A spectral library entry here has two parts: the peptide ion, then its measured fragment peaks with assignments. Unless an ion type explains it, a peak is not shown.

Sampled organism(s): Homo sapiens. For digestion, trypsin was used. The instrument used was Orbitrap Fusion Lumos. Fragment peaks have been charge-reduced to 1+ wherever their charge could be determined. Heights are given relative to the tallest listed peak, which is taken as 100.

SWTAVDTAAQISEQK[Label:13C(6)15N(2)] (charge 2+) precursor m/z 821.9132
<pre>
246.123 17.4 (a2)
274.118 28.6 (b2)
283.186 6.7 (y2)
357.156 17.9 (b3-18)
375.166 14.2 (b3)
428.194 18.6 (b4-18)
446.202 7.9 (b4)
499.262 29.3 (y4)
811.441 39.0 (y7)
882.477 27.7 (y8)
983.520 12.2 (y9)
1080.541 12.1 (y10-18)
1098.552 100.0 (y10)
1197.619 43.0 (y11)
1268.660 51.5 (y12)
1369.708 20.8 (y13)
1642.810 75.9 (precursor)
</pre>
Posterior probability: 0.99

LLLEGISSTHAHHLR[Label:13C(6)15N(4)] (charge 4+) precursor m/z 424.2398
<pre>
110.071 15.1 (imm(H))
185.128 24.2 (y1)
199.181 72.6 (a2)
227.176 29.1 (b2)
298.212 13.2 (y2)
300.156 21.4 (int(LEG))
413.240 6.5 (int(LLEG))
435.271 29.9 (y3)
572.330 55.4 (y4)
643.368 74.7 (y5)
780.426 63.3 (y6)
881.474 18.1 (y7)
968.507 28.1 (y8)
1037.528 16.9 (y9-18)
1055.539 100.0 (y9)
1168.623 7.7 (y10)
1207.631 8.2 (y11-18)
1225.645 63.8 (y11)
1336.677 33.2 (y12-18)
1354.688 34.8 (y12)
</pre>
Posterior probability: 0.99

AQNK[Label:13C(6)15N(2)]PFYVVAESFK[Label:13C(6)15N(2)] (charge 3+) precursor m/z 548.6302
<pre>
120.081 27.8 (imm(F))
136.076 38.9 (imm(Y))
137.117 16.7 (y1-18)
155.127 8.4 (y1)
389.227 11.1 (y3)
500.260 13.7 (y4-18)
518.270 21.9 (y4)
589.308 100.0 (y5)
688.376 85.7 (y6)
694.372 12.6 (b6)
722.888 12.4 (y12^2)
778.410 16.8 (y13-17^2)
787.443 47.2 (y7)
857.439 60.6 (b7)
950.511 12.7 (y8)
956.509 15.8 (b8)
1194.628 47.0 (y10)
</pre>
Posterior probability: 0.99

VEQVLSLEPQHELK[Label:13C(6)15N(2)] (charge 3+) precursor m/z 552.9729
<pre>
110.071 7.0 (imm(H))
137.116 6.0 (y1-18)
155.127 10.8 (y1)
185.165 5.5 (int(VL-28))
200.140 11.1 (int(QV-28))
201.123 44.2 (a2)
213.160 4.1 (int(VL))
226.119 7.8 (int(PQ))
228.134 17.5 (int(QV))
229.119 26.3 (b2)
240.098 6.0 (int(EQ-18))
258.109 6.9 (int(EQ))
268.211 7.8 (y2)
339.166 5.9 (b3-18)
357.177 30.0 (b3)
435.732 7.1 (y7-18^2)
492.222 5.2 (int(EPQH))
501.278 6.1 (y8^2)
605.307 7.3 (int(PQHEL))
759.424 100.0 (y6)
888.467 19.9 (y7)
1001.547 14.4 (y8)
1088.584 68.8 (y9)
1201.668 58.8 (y10)
1300.738 21.1 (y11)
1410.777 62.4 (y12-18)
1428.793 19.4 (y12)
1557.843 14.3 (y13)
</pre>
Posterior probability: 0.99

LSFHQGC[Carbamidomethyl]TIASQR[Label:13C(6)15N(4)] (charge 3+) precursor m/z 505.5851
<pre>
110.071 6.3 (imm(H))
120.081 9.1 (imm(F))
173.128 4.4 (a2)
185.127 6.1 (y1)
201.123 5.3 (b2)
372.167 4.9 (int(SFH))
400.218 24.7 (y3)
471.255 100.0 (y4)
584.339 21.3 (y5)
685.388 14.7 (y6)
830.363 8.2 (b7)
902.441 5.9 (y8)
903.413 4.7 (a8)
913.398 27.1 (b8-18)
931.409 24.0 (b8)
1030.498 10.3 (y9)
1167.558 12.4 (y10)
1314.627 10.8 (y11)
1401.652 29.5 (y12)
</pre>
Posterior probability: 0.99

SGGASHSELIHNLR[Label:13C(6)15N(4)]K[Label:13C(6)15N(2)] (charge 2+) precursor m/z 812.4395
<pre>
273.120 13.2 (b4)
321.237 10.0 (y2)
434.323 9.5 (y3)
469.218 10.8 (a6)
479.201 15.7 (b6-18)
497.213 27.4 (b6)
548.368 22.1 (y4)
584.247 15.9 (b7)
685.427 87.0 (y5)
713.289 18.8 (b8)
798.513 33.4 (y6)
826.376 28.5 (b9)
911.597 34.2 (y7)
939.461 65.8 (b10)
1040.641 34.0 (y8)
1076.516 21.3 (b11)
1127.673 100.0 (y9)
1264.734 78.3 (y10)
1351.762 59.5 (y11)
1469.757 69.1 (b14)
1479.829 25.1 (y13)
</pre>
Posterior probability: 0.99